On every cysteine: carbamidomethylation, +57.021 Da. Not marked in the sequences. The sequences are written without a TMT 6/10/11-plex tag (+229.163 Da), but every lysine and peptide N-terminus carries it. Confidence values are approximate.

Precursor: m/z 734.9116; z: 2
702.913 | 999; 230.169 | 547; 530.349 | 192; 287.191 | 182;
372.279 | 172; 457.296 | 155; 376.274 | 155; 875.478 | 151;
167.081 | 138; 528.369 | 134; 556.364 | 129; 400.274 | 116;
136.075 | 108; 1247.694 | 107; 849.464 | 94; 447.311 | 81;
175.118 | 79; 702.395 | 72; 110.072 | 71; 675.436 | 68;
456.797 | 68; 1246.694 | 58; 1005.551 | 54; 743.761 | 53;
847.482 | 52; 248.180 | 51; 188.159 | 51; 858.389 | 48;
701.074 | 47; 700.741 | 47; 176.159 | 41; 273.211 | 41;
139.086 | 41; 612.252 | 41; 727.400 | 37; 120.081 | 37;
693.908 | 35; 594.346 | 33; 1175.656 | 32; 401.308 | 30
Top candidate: GIGVFGDM[Oxidation]AK
Confidence in the match: 99%
PTMs: oxidation on M8
Formula: C60[13C]8H111N13[15N]2O18S
Precursor error: -5.1 ppm
Explained intensity: 72%
Backbone bonds with an ion: 7 of 9
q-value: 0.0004
Organism: Mus musculus
Observed mass: 1467.809 Da
Residues whose order the peaks leave open: F5-D7
Explained peaks: [(120.081, "F immonium"), (230.169, "tag ion"), (287.191, "b1"), (372.279, "a2"), (376.274, "y1"), (400.274, "b2"), (447.311, "y2"), (457.296, "b3"), (528.369, "a4"), (530.349, "y3-CH4SO"), (556.364, "b4"), (594.346, "y3"), (702.395, "y5-CH4SO"), (702.913, "p-CH4SO 2+"), (847.482, "a7"), (849.464, "y6-CH4SO"), (875.478, "b7"), (1005.551, "y8-CH4SO")]

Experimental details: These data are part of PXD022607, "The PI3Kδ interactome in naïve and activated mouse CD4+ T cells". Sample species: Mus musculus. The sample: material: CD4+ T cell blasts; extract: streptavidin affinity purification; mixed: p110δ-AviTag vs control pull-down, unstimulated vs TCR-stimulated. Protease used: trypsin. The peptide ions were fragmented by HCD; the mass spectrometer was Q Exactive Plus.